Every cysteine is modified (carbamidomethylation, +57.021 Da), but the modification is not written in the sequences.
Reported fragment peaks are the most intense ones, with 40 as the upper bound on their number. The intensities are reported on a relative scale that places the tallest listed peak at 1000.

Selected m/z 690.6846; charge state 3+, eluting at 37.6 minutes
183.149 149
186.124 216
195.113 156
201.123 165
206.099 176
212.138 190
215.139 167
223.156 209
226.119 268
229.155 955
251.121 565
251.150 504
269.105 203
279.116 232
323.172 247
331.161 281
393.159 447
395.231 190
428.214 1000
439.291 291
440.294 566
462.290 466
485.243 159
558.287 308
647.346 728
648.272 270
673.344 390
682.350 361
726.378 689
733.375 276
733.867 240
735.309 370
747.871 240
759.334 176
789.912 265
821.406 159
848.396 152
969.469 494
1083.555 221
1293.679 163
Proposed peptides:
1. MFNVLGDPIDNKPAPENAK | highly likely
Mods: none
Molecular formula: C91H144N24O29S
Calculated monoisotopic mass: 2069.0252 Da
Precursor error: +3.3 ppm
Cleavages seen: 8 of 18
Neutral mass: 2069.032 Da
Stretches of unproven order: M1-F2, G6-D7, P8-I9, D10-K12, P13-A14, P15-K19
Fragment assignments:
ion	m/z
y12²⁺	647.346
y7	726.378
a2	251.121
b3	393.159
y5	558.287
y14²⁺	733.375
y15²⁺	789.912
b14-H2O²⁺	747.871
b2	279.116
y10	1083.555
y2-NH3	201.123
y12	1293.679

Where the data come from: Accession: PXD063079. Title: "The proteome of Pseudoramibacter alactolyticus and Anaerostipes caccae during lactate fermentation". Organisms in this study: Anaerostipes caccae and Pseudoramibacter alactolyticus. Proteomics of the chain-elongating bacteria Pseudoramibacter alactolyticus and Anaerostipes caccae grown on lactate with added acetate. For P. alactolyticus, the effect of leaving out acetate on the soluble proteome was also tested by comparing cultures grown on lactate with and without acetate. The sample: material: cells; time: mid-exponential phase. Proteolysis was carried out with trypsin. Data were collected with HCD fragmentation on Q Exactive.